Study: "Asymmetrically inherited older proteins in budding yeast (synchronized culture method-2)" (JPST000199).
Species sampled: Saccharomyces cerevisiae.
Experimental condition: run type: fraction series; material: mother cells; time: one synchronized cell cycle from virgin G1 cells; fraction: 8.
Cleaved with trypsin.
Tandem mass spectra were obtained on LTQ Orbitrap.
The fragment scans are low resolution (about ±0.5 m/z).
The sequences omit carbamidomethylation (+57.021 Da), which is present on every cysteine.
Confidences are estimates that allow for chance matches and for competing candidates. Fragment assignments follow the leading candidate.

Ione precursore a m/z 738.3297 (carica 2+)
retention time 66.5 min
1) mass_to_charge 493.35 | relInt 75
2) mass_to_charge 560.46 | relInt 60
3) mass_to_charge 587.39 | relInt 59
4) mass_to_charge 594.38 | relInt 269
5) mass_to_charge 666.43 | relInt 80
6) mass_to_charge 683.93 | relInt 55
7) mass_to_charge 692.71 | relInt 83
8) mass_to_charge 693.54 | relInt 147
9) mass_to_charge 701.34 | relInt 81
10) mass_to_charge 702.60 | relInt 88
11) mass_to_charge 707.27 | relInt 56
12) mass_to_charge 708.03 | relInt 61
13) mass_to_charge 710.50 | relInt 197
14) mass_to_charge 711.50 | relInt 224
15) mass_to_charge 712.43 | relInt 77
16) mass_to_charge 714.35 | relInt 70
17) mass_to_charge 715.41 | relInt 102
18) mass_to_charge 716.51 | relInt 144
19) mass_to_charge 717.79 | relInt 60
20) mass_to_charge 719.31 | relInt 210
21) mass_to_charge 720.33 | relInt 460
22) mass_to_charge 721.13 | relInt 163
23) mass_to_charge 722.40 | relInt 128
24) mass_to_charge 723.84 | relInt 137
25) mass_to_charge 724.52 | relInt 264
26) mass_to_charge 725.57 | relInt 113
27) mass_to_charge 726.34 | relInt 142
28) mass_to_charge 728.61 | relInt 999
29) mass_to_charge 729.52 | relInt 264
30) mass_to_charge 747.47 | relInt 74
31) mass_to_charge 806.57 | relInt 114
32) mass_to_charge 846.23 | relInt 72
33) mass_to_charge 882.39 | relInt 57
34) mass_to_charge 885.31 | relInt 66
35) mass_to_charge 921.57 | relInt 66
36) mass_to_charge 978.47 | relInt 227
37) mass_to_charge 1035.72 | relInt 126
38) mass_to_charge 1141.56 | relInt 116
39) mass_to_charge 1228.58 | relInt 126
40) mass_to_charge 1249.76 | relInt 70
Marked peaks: 493.35 y4, 594.38 y5, 693.54 y6, 806.57 y7, 921.57 y8, 978.47 y9, 1141.56 y10, 1228.58 y11, 882.39 b8
Peptide: CSSYGDLVTSQMK (very high)
Molecular formula: C60H98N16O23S2; Precursor mass error: +1.1 ppm; Explained intensity: 20%; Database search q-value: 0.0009; Protein: ATP-dependent helicase FUN30 (FUN30, P31380); Position in protein: 374-386; Neutral mass: 1474.645 Da; Order not fixed by the main ion series: C1-S2, S10-K13